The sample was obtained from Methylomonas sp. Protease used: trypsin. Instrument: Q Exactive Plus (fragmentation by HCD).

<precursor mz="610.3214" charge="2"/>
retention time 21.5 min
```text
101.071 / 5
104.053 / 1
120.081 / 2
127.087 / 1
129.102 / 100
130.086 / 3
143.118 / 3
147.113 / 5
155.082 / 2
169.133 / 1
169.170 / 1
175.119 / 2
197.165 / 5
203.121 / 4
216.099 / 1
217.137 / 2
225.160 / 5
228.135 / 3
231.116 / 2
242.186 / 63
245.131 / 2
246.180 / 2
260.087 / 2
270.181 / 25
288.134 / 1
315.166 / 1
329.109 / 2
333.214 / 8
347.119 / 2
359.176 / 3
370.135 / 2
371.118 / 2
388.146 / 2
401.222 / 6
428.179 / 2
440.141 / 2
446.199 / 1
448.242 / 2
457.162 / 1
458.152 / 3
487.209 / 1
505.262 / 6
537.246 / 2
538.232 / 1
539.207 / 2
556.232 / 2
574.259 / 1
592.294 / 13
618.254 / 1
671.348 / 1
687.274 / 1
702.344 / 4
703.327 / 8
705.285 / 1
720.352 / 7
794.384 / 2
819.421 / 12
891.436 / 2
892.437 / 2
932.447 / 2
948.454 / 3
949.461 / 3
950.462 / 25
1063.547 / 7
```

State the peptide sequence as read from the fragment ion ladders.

Precursor at m/z 610.3214 and 2+, hence neutral mass 1218.628 Da.

In the y series, reading runs from the C-terminus and begins at water plus a proton (19.018):
y1 147.113: +128.095 = K
y2 246.180: +99.067 = V
y3 333.214: +87.034 = S
y4 448.242: +115.028 = D
y5 505.262: +57.020 = G
y6 592.294: +87.032 = S
y7 720.352: +128.058 = Q
y8 819.421: +99.069 = V
y9 950.462: +131.041 = M
y10 1063.547: +113.085 = L/I
From the last y ion to the intact peptide (MH+): 156.09 = V with the terminal +57.02

Start at 1.007 (a proton) and follow the b series from the N-terminus:
b2 270.181: +269.174 = possibly L/I + R
b3 401.222: +131.041 = M

Match: (+57.02)-VLMVQSGDSVK, calculated mass 1218.628 Da. The steps do not tell L from I, so the letters chosen there are not shown by the ladders.

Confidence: good
Assigned peaks: Q immonium 101.071, M immonium 104.053, a1+ 129.102, y1-NH3+ 130.086, y1+ 147.113, internal MV-CO 203.121, internal QS 216.099, internal LM-CO 217.137, internal VQ 228.135, internal MV 231.116, a2+ 242.186, internal LM 245.131, y2+ 246.180, internal SGD 260.087, b2+ 270.181, y6-NH3++ 288.134, internal VQS 315.166, y3+ 333.214, internal SGDS 347.119, internal MVQ 359.176, internal QSGD 388.146, b3+ 401.222, y4+ 448.242, y5+ 505.262, y6+ 592.294, y7-H2O+ 702.344, y7-NH3+ 703.327, y7+ 720.352, y8+ 819.421, y9-H2O+ 932.447, y9+ 950.462, y10+ 1063.547